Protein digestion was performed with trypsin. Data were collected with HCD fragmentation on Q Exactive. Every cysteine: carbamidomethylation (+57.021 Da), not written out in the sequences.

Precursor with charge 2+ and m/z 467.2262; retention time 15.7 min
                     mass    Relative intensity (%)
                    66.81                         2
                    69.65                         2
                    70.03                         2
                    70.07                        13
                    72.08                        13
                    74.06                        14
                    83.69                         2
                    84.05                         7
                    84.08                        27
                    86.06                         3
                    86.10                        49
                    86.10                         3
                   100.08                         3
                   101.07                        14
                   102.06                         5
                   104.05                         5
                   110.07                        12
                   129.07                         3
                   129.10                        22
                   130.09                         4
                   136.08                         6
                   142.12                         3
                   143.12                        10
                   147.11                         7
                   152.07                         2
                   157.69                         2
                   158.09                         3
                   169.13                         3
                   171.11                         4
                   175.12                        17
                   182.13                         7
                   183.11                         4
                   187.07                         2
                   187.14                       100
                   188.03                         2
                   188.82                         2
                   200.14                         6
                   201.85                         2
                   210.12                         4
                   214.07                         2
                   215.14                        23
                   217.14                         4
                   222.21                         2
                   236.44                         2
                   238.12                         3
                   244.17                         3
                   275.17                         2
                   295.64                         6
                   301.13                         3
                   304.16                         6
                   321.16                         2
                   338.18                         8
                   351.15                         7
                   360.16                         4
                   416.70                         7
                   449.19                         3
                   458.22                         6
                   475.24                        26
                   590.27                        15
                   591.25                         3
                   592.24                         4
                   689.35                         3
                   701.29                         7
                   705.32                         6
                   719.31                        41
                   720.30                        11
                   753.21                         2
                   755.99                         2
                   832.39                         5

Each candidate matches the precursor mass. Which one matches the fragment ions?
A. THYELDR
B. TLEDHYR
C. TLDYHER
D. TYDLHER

B.

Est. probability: 99%
Fragment assignments:
  187.14 a2+
  86.10 imm. L/I
  719.31 y5+
  475.24 y3+
  215.14 b2+
  175.12 y1+
  590.27 y4+
  74.06 a1+
  110.07 imm. H
  338.18 y2+
  84.05 imm. E-H2O
  416.70 y6++
  701.29 y5-H2O+
  351.15 y5-H2O++
  136.08 imm. Y
  458.22 precursor-H2O++
  295.64 y4++
  832.39 y6+
  102.06 imm. E
  360.16 y5++
  301.13 internal HY
  158.09 y1-NH3+
  321.16 y2-NH3+